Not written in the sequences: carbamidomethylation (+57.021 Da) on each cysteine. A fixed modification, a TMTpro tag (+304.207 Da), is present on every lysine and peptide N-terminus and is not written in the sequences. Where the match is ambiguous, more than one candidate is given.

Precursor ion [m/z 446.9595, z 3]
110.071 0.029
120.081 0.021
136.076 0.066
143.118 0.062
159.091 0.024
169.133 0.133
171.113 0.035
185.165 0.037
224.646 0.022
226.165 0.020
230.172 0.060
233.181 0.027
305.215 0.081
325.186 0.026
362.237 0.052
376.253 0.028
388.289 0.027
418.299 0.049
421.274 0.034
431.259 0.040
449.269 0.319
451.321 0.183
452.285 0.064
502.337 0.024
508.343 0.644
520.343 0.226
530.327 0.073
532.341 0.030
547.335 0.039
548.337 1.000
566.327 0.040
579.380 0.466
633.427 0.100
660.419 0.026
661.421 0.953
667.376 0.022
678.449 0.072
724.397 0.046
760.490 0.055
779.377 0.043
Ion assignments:
- y1, 451.321
- y1^2, 226.165
- y2, 508.343
- y3, 579.380
- y4, 678.449
- b1, 362.237
- b2, 449.269
- b3, 548.337
- b4, 661.421
- b5, 760.490
- b2-H2O, 431.259
- b3-H2O, 530.327
- a2, 421.274
- a3, 520.343
- a4, 633.427
- int. VA-CO, 143.118
- int. VA, 171.113
- tag ion, 305.215
Candidate: GSVLVAGK
Confidence: 0.99
Next best: nothing close
Modifications: only the fixed ones; Theoretical neutral mass: 1337.8528 Da; Mass error: +2.9 ppm; Explained intensity: 83%; Cleavages seen: 7 of 7; From protein: Translation initiation factor IF-2, mitochondrial (MTIF2, P46199); Species: Homo sapiens; Neutral mass: 1337.857 Da; Residues the ladder does not order: none

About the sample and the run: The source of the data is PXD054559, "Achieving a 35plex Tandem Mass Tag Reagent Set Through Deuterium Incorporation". The sample comes from Homo sapiens. Sample conditions: material: cells. Proteins were proteolysed with trypsin. Acquired with HCD fragmentation.